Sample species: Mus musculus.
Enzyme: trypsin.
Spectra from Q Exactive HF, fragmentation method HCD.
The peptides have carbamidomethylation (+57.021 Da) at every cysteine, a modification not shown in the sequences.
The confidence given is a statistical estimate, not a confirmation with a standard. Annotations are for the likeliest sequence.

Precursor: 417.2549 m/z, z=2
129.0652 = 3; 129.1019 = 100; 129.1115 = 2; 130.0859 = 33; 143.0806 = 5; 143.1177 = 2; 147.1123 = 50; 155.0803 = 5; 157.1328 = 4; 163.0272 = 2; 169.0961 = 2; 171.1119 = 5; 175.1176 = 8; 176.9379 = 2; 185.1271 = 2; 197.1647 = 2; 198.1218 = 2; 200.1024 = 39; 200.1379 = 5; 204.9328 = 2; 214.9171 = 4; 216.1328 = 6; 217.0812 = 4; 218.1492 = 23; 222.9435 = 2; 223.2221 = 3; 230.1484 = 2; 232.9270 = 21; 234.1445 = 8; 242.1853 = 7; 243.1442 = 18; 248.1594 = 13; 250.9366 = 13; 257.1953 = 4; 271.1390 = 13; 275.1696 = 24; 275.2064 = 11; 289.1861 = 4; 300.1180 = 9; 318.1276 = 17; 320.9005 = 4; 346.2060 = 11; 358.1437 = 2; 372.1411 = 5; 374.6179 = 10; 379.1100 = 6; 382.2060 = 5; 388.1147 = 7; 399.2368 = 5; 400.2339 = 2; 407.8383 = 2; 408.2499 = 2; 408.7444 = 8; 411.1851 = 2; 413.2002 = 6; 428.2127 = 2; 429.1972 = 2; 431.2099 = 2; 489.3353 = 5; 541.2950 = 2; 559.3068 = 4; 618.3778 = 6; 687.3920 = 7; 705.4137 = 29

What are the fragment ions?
{"y1": 147.1123, "y2": 275.2064, "y4": 489.3353, "y5": 618.3778, "y6": 705.4137, "b2": 216.1328, "b5": 559.3068, "b6": 687.3920, "y1-18": 129.1019, "y1-17": 130.0859, "y2-18": 257.1953, "b2-18": 198.1218, "b4-18": 428.2127, "b4-17": 429.1972, "b5-18": 541.2950, "prec-18(2+)": 408.2499, "prec-17(2+)": 408.7444, "int. SET-18": 300.1180, "int. SET": 318.1276, "int. SETL": 431.2099}

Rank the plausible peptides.
#1 KSETLKK	99%